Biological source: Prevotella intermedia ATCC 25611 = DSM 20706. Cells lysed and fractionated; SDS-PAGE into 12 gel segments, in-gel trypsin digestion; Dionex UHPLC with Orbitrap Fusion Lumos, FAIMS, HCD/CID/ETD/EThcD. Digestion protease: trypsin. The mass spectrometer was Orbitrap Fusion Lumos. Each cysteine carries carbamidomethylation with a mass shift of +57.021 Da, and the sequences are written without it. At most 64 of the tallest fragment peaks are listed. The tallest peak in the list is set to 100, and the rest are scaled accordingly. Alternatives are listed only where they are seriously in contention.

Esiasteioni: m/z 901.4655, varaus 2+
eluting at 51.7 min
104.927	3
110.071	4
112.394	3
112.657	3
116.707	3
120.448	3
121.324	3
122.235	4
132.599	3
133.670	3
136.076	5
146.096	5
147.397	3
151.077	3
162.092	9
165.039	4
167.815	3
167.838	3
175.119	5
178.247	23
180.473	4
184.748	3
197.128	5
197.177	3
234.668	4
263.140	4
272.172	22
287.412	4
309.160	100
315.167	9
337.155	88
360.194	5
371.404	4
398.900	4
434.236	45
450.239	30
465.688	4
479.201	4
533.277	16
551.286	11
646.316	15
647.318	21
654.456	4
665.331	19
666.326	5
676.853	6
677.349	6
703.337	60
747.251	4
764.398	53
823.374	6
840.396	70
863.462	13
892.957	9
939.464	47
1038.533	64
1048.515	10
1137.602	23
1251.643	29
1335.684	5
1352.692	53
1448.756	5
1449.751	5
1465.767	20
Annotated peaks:
* 175.119 = y1 +R
* 434.236 = y4 +GTT
* 646.316 = y6 +PD
* 703.337 = y7 +G
* 840.396 = y8 +H
* 939.464 = y9 +V
* 1038.533 = y10 +V
* 1137.602 = y11 +V
* 1251.643 = y12 +N
* 1352.692 = y13 +T
* 676.853 = y13++
* 1465.767 = y14 +I
* 337.155 = b2 +[Delta:H(2)C(2)]-FY
* 450.239 = b3 +I
* 551.286 = b4 +T
* 665.331 = b5 +N
* 764.398 = b6 +V
* 863.462 = b7 +V
* 823.374 = y8-NH3
* 1448.756 = y14-NH3
* 533.277 = b4-H2O
* 647.318 = b5-H2O
* 146.096 = a1
* 309.160 = a2
* 892.957 = precursor-NH3++
* 315.167 = internal-TNV
* 110.071 = imm. H
* 136.076 = imm. Y
* 677.349 = y13++ M+1
* 1449.751 = y14-NH3 M+1
Candidate sequences:
  [Delta:H(2)C(2)]-FYITNVVVHGPDGTTR | good, 90%
Calculated mass: 1800.9159 Da | Backbone bonds with an ion: 11 of 15 | Precursor neutral mass: 1800.916 Da